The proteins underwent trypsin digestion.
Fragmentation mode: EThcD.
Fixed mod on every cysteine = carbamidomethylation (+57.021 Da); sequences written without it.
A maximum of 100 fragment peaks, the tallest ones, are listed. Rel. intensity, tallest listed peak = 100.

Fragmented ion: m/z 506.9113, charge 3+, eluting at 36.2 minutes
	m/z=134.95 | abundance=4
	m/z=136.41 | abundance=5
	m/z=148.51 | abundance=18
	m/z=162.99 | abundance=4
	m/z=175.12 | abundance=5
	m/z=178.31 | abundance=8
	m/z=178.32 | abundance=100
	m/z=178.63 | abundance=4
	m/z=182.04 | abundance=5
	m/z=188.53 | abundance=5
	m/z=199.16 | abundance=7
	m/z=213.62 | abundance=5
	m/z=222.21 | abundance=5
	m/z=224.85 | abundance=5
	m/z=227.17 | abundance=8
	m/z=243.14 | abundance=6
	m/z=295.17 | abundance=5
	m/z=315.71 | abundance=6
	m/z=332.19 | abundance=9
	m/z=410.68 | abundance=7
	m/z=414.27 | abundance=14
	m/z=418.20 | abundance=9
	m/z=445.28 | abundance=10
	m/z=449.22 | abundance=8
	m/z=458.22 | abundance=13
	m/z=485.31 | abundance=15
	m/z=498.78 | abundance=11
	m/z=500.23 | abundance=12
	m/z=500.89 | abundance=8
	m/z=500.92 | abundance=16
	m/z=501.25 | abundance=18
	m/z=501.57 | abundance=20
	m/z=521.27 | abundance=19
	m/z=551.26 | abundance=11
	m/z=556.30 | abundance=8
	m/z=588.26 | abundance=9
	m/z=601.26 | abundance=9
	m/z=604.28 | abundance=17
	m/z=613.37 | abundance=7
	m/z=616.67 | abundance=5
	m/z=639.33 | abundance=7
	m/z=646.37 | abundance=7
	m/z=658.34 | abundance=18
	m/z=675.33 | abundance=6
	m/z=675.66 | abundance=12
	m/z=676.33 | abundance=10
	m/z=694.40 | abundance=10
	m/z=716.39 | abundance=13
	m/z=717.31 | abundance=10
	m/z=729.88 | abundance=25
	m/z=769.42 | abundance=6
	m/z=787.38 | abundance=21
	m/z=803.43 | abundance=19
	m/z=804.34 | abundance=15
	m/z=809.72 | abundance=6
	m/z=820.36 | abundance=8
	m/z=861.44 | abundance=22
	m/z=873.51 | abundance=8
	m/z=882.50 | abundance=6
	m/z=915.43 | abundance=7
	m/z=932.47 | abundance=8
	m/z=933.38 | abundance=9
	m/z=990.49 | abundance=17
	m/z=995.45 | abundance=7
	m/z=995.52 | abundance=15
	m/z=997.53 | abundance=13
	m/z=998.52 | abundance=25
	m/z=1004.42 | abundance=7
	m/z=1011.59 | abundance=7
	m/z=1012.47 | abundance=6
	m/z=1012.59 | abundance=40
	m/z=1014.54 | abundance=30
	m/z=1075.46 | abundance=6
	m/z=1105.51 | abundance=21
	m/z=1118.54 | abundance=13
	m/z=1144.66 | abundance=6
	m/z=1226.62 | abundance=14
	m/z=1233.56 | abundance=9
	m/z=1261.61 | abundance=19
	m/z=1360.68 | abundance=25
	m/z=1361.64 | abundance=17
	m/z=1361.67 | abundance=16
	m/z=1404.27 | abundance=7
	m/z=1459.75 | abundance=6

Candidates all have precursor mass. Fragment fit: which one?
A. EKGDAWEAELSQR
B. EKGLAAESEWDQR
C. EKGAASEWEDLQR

Choose B, EKGLAAESEWDQR.

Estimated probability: 99%
What each peak is:
175.12: y1+
332.19: c3+
410.68: y6++
418.20: y3+
445.28: c4+
449.22: b9-H2O++
458.22: b9++
551.26: b10++
588.26: z4+
604.28: y4+
716.39: c7+
717.31: z5+
803.43: c8+
804.34: z6+
820.36: y6+
915.43: b9+
932.47: c9+
933.38: z7+
1004.42: z8+
1075.46: z9+
1118.54: c10+
1361.64: c12+